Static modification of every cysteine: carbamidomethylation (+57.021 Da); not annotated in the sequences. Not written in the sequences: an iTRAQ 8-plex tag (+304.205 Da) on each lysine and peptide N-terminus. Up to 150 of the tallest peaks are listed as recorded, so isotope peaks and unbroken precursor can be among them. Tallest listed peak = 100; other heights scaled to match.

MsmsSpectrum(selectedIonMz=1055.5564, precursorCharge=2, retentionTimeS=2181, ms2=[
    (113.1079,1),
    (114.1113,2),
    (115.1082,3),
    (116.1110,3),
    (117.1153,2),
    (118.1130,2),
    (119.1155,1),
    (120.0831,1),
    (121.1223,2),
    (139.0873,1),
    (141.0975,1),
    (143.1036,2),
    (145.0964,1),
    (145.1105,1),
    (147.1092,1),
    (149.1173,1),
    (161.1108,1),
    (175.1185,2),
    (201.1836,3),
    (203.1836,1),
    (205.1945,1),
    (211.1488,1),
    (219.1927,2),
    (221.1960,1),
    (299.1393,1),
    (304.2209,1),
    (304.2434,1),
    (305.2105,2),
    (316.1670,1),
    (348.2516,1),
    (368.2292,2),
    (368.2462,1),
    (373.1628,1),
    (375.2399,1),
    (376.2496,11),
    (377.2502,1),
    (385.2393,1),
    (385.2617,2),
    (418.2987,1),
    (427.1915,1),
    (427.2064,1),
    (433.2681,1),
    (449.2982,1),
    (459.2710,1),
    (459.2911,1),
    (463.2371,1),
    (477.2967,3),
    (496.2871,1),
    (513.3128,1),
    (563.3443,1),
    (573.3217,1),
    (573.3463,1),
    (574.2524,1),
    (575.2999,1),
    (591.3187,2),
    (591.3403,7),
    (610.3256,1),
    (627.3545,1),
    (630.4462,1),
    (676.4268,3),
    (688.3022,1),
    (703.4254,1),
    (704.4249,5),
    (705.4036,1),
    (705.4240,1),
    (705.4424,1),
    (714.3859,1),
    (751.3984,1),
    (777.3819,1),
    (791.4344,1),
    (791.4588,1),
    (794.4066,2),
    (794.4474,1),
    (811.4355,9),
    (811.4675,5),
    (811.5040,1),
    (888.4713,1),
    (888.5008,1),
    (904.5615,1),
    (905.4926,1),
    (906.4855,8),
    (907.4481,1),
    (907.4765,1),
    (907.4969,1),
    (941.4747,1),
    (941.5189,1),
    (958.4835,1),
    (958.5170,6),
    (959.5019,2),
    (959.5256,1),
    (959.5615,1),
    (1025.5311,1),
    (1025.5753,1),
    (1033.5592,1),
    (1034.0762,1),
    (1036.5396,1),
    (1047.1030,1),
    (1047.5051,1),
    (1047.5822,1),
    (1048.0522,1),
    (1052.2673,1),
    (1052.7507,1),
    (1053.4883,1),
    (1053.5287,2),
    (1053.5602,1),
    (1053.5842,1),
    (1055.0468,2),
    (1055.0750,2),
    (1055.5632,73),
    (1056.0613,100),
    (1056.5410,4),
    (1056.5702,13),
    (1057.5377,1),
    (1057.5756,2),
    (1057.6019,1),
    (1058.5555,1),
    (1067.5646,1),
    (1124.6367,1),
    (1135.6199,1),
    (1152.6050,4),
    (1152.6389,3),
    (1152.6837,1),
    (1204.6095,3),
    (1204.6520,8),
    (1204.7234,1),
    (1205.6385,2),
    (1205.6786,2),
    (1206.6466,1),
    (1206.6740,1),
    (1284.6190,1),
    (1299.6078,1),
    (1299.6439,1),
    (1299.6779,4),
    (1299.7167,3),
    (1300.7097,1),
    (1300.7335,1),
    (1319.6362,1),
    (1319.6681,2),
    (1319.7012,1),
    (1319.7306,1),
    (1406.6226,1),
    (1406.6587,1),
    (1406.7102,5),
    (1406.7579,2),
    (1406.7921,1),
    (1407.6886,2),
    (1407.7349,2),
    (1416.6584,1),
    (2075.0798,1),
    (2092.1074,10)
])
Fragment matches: [(175.1185, "y1"), (385.2617, "y3"), (513.3128, "y4"), (627.3545, "y5"), (714.3859, "y6"), (811.4355, "y7"), (958.5170, "y8"), (1057.6019, "y9"), (1204.6520, "y10"), (1319.6681, "y11"), (1406.7102, "y12"), (376.2496, "b1"), (477.2967, "b2"), (591.3403, "b3"), (704.4249, "b4"), (791.4588, "b5"), (906.4855, "b6"), (1053.5602, "b7"), (1152.6050, "b8"), (1299.6779, "b9"), (368.2292, "y3-17"), (496.2871, "y4-17"), (610.3256, "y5-17"), (794.4066, "y7-17"), (941.4747, "y8-17"), (751.3984, "y13-18^2+"), (459.2911, "b2-18"), (573.3217, "b3-18"), (888.4713, "b6-18"), (1036.5396, "b7-17"), (1135.6199, "b8-17"), (348.2516, "a1"), (449.2982, "a2"), (563.3443, "a3"), (676.4268, "a4"), (1124.6367, "a8"), (1055.5632, "prec^2+"), (299.1393, "int(PSN)"), (427.1915, "int(PSNQ)"), (305.2105, "cleaved tag"), (113.1079, "tag reporter"), (114.1113, "tag reporter"), (115.1082, "tag reporter"), (116.1110, "tag reporter"), (117.1153, "tag reporter"), (118.1130, "tag reporter"), (119.1155, "tag reporter"), (121.1223, "tag reporter"), (377.2502, "b1 iso1"), (705.4240, "b4 iso1"), (907.4765, "b6 iso1"), (907.4969, "b6 iso1"), (959.5256, "y8 iso1"), (1056.0613, "prec^2+ iso1"), (1056.5702, "prec^2+ iso2"), (1205.6385, "y10 iso1"), (1206.6466, "y10 iso2")]
Candidate peptides: {"ATNISDFVFPSNQPLR": "99%"}
Chemical formula: C88[13C]7H148N25[15N]O28 | Calculated mass: 2109.1162 Da | Matched intensity: 77% | Stretches of unproven order: P14-L15

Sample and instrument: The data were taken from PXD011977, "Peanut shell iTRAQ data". The sample derives from Arachis hypogaea. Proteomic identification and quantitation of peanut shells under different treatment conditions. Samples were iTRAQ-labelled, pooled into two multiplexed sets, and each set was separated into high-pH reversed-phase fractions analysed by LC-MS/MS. Experimental condition: run type: fraction series; material: shell; extract: high-pH reversed-phase peptide fraction; itraq channels: mixed treatment conditions. Digest: trypsin. Source instrument: TripleTOF 5600.